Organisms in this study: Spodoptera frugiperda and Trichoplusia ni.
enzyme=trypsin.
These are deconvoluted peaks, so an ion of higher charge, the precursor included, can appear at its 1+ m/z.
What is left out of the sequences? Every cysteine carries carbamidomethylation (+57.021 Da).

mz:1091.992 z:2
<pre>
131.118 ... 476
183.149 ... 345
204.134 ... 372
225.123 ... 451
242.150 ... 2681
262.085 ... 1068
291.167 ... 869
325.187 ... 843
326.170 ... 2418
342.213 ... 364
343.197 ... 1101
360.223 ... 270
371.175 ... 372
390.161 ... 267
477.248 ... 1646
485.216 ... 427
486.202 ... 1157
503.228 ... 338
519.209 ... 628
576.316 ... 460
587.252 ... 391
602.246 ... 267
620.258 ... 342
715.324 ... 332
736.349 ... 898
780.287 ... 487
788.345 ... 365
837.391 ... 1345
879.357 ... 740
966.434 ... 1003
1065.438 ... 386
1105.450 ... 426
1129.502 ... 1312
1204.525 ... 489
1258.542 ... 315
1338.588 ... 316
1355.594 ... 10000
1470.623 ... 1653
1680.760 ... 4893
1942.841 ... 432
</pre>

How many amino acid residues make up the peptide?
18 amino acid residues.

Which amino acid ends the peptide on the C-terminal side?
K, that is, lysine.

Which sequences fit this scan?
IQTCPLDPEYETCVWSGK
Estimated probability: 0.99

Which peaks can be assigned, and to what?
y11 at 1355.594 | y14 at 1680.760 | b2 at 242.150 | b3-NH3 at 326.170 | y12 at 1470.623 | y4 at 477.248 | y7 at 837.391 | y9 at 1129.502 | b4-NH3 at 486.202 | b3 at 343.197 | internal TC at 262.085 | y8 at 966.434 | y6 at 736.349 | y3 at 291.167 | b3-H2O at 325.187 | internal PEYE at 519.209 | internal PEYETC at 780.287 | y5 at 576.316 | b2-NH3 at 225.123 | b4-H2O at 485.216 | y2 at 204.134 | internal CPL at 371.175 | internal PEYET at 620.258 | b4 at 503.228 | y10 at 1258.542